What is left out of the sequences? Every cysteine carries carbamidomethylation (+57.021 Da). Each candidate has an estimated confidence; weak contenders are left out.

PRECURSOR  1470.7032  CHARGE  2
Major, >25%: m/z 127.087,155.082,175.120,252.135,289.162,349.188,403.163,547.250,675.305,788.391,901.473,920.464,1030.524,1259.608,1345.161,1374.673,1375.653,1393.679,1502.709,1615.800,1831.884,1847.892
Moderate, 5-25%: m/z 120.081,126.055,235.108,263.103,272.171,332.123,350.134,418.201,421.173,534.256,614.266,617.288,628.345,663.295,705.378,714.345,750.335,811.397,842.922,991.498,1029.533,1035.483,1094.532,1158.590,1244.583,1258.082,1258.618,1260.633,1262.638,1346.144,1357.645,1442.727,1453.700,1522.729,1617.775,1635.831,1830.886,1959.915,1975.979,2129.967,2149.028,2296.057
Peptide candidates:
#1 GPPPPSLFGDQPDLTCLIDTNFSAQPR (strong)
Calculated monoisotopic mass: 2939.4124 Da
Precursor error: -7.0 ppm
Backbone bonds with an ion: 12 of 26
Protein's organism: Homo sapiens
Order not fixed by the main ion series: G1-P2, P5-D10, P12-D13, T15-I18, T20-N21, F22-Q25
Fragment annotation:
120.08	immonium F
127.09	a2
155.08	b2
175.12	y1
235.11	internal-FS
252.14	b3
272.17	y2
349.19	b4
628.35	b7-H2O
705.38	y6
920.46	y8
1035.48	y9
1345.16	y24++
1393.68	y25++
1502.71	b15-NH3
1522.73	y13
1617.78	y14-H2O
1635.83	y14
1830.89	y16-NH3
1831.88	y16-NH3 iso1
1847.89	y16
1975.98	y17
2129.97	y19-H2O

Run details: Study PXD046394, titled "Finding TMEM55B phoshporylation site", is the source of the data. Sample source (organism): Homo sapiens. Sample details: strain: U2OS; material: cells; genotype: TMEM55B wild type-GFP expression (adenovirus); treatment: sodium arsenite; dose: 300 µM; time: 2 h; extract: GFP pull-down, gel band, chymotrypsin digest. Measured on Orbitrap Fusion Lumos (HCD).